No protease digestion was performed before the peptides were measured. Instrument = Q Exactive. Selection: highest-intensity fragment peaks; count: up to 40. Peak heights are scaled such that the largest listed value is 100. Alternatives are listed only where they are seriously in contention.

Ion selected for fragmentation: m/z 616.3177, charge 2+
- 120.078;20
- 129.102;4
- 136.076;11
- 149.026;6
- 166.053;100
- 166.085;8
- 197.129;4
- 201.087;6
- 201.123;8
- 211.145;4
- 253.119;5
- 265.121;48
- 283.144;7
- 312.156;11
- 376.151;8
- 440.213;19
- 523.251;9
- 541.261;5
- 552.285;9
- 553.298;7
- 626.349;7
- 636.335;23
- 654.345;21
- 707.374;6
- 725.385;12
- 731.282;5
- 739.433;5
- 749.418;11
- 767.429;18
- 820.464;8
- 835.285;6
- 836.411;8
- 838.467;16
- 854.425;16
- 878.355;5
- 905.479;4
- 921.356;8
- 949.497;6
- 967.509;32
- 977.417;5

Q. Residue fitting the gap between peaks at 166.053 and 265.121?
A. Spacing 99.068 -> valine (V), residue mass 99.068.

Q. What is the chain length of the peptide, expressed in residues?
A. Number of residues: 12.

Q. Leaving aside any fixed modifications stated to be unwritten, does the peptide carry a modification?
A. Yes, it bears oxidation on M12.

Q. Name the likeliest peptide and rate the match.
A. LPVDGATLAEVM[+15.9949]
Confidence in the match: very strong

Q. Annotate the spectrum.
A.
m/z 166.053: y1
m/z 197.129: internal PV
m/z 201.087: internal AE
m/z 201.123: y2-64
m/z 211.145: b2
m/z 265.121: y2
m/z 312.156: internal PVD
m/z 376.151: y3-18
m/z 440.213: internal PVDGA
m/z 541.261: internal PVDGAT
m/z 553.298: b6
m/z 626.349: a7
m/z 636.335: b7-18
m/z 654.345: b7
m/z 739.433: a8
m/z 749.418: b8-18
m/z 767.429: b8
m/z 820.464: b9-18
m/z 838.467: b9
m/z 949.497: b10-18
m/z 967.509: b10

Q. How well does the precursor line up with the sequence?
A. Theory gives m/z 616.3156; the error is then +3.5 ppm.